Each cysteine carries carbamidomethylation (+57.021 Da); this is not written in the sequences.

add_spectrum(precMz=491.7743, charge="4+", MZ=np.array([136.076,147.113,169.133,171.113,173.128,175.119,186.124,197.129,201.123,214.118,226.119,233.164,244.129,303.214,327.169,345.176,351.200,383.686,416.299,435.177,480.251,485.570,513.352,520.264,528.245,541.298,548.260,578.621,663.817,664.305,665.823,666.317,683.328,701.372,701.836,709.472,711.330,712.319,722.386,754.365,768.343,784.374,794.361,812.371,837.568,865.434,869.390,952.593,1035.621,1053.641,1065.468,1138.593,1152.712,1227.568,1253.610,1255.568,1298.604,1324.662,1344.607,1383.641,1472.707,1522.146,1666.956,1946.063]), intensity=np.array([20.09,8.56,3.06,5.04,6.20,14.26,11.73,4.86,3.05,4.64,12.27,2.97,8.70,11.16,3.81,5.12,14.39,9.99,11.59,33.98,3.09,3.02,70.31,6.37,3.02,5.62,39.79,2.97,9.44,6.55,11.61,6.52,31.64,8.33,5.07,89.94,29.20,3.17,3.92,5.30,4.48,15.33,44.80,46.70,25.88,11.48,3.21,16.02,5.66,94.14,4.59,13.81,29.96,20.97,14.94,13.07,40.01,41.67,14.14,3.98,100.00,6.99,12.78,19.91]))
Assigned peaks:
y1+ +R: 175.119
y2+ +K: 303.214
y3+ +I: 416.299
y4+ +P: 513.352
y6+ +PV: 709.472
y7+ +K: 837.568
y8+ +D: 952.593
y9+ +T: 1053.641
y10+ +V: 1152.712
y14+: 1666.956
b3+ +[Gln->pyro-Glu]-QWH: 435.177
b4+ +L: 548.260
b5+ +Y: 711.330
b6+ +T: 812.371
y9-H2O+: 1035.621
b6-H2O+: 794.361
a4+: 520.264
a5+: 683.328
a6+: 784.374
PV-CO internal: 169.133
TV-CO internal: 173.128
PV internal: 197.129
TV internal: 201.123
DK internal: 244.129
TDK-H2O internal: 327.169
TDK internal: 345.176
imm(Y): 136.076
Candidate peptides: {"[Gln->pyro-Glu]-QWHLYTVTDKPVPIKR": 0.99}
Mods: cyclisation to pyroglutamate on the N-terminus; Theoretical neutral mass: 1963.0680 Da; Intensity explained: 60%; Bond coverage: 13 of 15; Neutral mass: 1963.068 Da; Stretches of unproven order: Q1-W2, P11-V12

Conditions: Material from Arabidopsis thaliana was analysed. Recorded for this sample: strain: Col-0; material: root; treatment: biotin 150 µM, 1 h; extract: streptavidin pull-down of biotinylated proteins. Digest: trypsin. The mass spectrometer used for acquisition was Q Exactive HF. Multiply charged fragments may be listed at their singly charged m/z, since the data were charge-deconvoluted.